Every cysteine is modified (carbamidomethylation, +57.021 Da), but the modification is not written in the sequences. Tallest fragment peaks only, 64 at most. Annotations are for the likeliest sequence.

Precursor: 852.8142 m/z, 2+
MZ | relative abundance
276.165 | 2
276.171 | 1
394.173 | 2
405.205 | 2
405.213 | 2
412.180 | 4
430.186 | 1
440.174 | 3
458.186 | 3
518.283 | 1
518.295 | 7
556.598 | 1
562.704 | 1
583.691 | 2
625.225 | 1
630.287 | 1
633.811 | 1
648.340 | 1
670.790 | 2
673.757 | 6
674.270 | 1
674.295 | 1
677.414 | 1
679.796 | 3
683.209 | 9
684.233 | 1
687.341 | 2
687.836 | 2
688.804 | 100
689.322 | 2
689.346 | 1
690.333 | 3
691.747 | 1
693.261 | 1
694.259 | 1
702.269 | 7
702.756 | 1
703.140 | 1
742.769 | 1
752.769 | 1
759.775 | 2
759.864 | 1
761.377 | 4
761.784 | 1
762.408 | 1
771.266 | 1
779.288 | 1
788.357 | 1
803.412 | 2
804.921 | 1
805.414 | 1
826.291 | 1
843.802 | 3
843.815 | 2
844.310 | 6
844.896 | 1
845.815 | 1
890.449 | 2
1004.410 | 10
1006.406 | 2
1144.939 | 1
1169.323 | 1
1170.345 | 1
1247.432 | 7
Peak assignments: [(276.165, "y2 +TR"), (405.205, "y3 +E"), (518.295, "y4 +L"), (761.377, "y6 +NE"), (1004.410, "y7 +Y(ph)"), (1247.432, "y8 +Y(ph)"), (673.757, "y9(2+) +V"), (702.269, "y10(2+) +G"), (759.775, "y11(2+) +D"), (458.186, "b5"), (693.261, "y10-18(2+)"), (779.288, "y12-18(2+)"), (440.174, "b5-18"), (683.209, "b6-18"), (1169.323, "b9-18"), (843.802, "precursor-18(2+)"), (844.310, "precursor-17(2+)")]
Interpretation: EGDGVY(ph)Y(ph)NELETR [0.99]
Molecular formula: C66H99N17O32P2; Calculated monoisotopic mass: 1703.6117 Da; Explained intensity: 31%; Backbone bonds with an ion: 9 of 12; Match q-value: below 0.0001; Protein match: RNA polymerase II-associated factor 1 homolog (PAF1, Q8N7H5); Observed mass: 1703.614 Da; Order not shown by the fragments: E1-G2, N8-E9, T12-R13

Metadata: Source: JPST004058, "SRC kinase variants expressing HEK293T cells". This sample is of Homo sapiens origin. Sample conditions: strain: HEK293T; material: cell lysate; extract: TiO2 phosphopeptide enrichment. Enzyme used for proteolysis: trypsin.